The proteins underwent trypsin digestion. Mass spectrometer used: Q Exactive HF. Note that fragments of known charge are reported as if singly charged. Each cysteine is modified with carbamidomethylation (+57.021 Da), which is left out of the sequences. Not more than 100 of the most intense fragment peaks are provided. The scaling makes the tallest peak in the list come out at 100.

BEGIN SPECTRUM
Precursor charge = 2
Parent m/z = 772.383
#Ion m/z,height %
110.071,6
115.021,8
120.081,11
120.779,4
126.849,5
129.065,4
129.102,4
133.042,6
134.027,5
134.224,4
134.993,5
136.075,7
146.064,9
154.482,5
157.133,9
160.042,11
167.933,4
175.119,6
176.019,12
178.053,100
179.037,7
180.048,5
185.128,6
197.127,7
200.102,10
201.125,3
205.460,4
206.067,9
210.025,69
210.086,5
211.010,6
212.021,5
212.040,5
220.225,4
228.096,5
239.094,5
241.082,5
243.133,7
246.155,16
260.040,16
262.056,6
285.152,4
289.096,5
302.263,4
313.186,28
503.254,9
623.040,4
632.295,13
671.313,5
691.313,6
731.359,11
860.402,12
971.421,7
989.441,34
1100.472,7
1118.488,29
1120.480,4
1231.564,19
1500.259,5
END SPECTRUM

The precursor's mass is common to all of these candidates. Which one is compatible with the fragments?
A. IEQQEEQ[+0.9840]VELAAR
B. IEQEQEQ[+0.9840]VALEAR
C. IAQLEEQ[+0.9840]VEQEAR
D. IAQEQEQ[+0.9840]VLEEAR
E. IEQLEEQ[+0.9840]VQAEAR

C
b and y ions that find a matching peak: 3 for A, 3 for B, 11 for C, 5 for D and 3 for E.

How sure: 99%
Fragment ions: 157.133 a2 | 175.119 y1 | 185.128 b2 | 246.155 y2 | 313.186 b3 | 503.254 y4 | 632.295 y5 | 671.313 y11-H2O++ | 731.359 y6 | 860.402 y7 | 971.421 y8-H2O | 989.441 y8 | 1100.472 y9-H2O | 1118.488 y9 | 1231.564 y10